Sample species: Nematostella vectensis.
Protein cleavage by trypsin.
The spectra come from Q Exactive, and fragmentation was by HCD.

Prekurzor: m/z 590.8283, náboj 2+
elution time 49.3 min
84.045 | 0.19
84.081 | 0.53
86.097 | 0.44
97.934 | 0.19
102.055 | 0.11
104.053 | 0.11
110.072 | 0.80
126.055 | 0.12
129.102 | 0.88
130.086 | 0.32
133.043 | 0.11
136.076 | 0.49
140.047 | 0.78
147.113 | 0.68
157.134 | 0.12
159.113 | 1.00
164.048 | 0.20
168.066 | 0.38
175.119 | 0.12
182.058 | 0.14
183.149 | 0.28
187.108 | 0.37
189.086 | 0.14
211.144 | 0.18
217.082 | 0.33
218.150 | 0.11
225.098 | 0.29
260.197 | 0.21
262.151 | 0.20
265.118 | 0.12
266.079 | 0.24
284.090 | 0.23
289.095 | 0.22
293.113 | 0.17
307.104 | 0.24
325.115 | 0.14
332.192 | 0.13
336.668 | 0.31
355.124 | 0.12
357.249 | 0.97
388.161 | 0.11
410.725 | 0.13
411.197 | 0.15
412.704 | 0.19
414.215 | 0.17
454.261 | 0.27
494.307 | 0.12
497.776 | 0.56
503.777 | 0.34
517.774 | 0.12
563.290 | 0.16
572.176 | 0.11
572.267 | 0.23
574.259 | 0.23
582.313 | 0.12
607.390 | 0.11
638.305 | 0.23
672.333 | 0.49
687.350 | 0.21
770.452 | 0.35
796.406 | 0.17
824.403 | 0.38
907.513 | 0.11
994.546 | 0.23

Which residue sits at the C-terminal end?
Residue: lysine (K).

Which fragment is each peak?
147.113 is y1, 260.197 is y2, 357.249 is y3, 494.307 is y4, 607.390 is y5, 770.452 is y6, 907.513 is y7, 454.261 is y7(2+), 994.546 is y8, 497.776 is y8(2+), 187.108 is b2, 411.197 is b4, 574.259 is b5, 687.350 is b6, 824.403 is b7, 412.704 is b7(2+), 517.774 is b9(2+), 129.102 is y1-H2O, 130.086 is y1-NH3, 159.113 is a2, 796.406 is a7, 582.313 is p-NH3(2+), 183.149 is int(PL-CO), 211.144 is int(PL), 225.098 is int(SH), 388.161 is int(SHY), 414.215 is int(HYL), 84.081 is imm. K-NH3, 86.097 is imm. L/I, 110.072 is imm. H, 136.076 is imm. Y

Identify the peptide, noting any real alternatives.
SVSHYLHPLK
Probability correct: 0.99

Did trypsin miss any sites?
There are none.

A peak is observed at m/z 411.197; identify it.
The signal at m/z 411.197 corresponds to b4, namely the first 4 residues (SVSH), charge 1+.

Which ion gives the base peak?
mz=159.113; ion=a2; description=the first 2 residues (SV), charge 1+, minus CO

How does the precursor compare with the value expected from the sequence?
The theoretical value, m/z 590.8273, yields a relative error of +1.7 ppm.